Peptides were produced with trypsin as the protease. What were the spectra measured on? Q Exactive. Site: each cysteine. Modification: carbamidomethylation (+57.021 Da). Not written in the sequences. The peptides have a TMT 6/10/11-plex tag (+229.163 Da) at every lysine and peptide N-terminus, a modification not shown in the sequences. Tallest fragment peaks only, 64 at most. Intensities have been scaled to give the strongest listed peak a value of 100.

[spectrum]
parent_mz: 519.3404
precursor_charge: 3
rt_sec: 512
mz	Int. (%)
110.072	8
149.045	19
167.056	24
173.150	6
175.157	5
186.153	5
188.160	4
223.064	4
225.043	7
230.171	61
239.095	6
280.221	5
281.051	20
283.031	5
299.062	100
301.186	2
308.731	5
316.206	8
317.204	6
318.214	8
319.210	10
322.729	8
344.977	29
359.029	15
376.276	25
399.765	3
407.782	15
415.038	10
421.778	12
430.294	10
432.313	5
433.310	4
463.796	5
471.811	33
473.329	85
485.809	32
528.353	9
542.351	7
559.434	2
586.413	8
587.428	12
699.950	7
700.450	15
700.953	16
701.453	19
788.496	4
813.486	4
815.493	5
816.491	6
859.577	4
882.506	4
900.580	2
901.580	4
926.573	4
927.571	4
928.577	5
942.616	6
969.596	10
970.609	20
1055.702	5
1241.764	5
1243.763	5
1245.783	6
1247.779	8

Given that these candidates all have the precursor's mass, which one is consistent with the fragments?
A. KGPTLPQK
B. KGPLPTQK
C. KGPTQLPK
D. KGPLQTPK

Selected: C, KGPTQLPK. Series b and y, matched ions: 5 for A, 4 for B, 10 for C and 6 for D.

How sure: 99%
Matched peaks: 230.171 cleaved tag; 322.729 b2(2+); 376.276 y1; 421.778 b4(2+); 473.329 y2; 485.809 b5(2+); 542.351 b6(2+); 559.434 a1; 586.413 y3; 587.428 b1; 942.616 a5; 969.596 y7; 970.609 b5